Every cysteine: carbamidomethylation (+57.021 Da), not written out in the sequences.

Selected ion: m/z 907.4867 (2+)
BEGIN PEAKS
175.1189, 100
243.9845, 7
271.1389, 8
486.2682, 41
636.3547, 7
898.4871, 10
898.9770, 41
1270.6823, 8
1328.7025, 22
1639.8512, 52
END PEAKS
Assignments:
175.1189 → y1 +R
486.2682 → y4 +PVD
271.1389 → b3 +GVN
1328.7025 → b12
1639.8512 → b15 +PVD
1270.6823 → y11-NH3
898.4871 → precursor-H2O(2+)
898.9770 → precursor-NH3(2+)
Shortlist: {"GVNQQPPRPKPEPVDR": "possible"}

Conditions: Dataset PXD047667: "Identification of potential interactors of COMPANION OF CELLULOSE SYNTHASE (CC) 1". The origin of the sample is Arabidopsis thaliana. 10-day liquid-grown seedlings; microsomal fraction, GFP-Trap agarose immunoprecipitation, on-bead trypsin digestion, C18 desalting; LC-MS/MS on Q Exactive HF. Experimental condition: material: seedlings; time: 10 days growth; medium: liquid half-strength Murashige and Skoog with 1% sucrose; extract: microsomal fraction, anti-GFP immunoprecipitation. Protease for the digest: trypsin. Spectra from Q Exactive HF, fragmentation method HCD.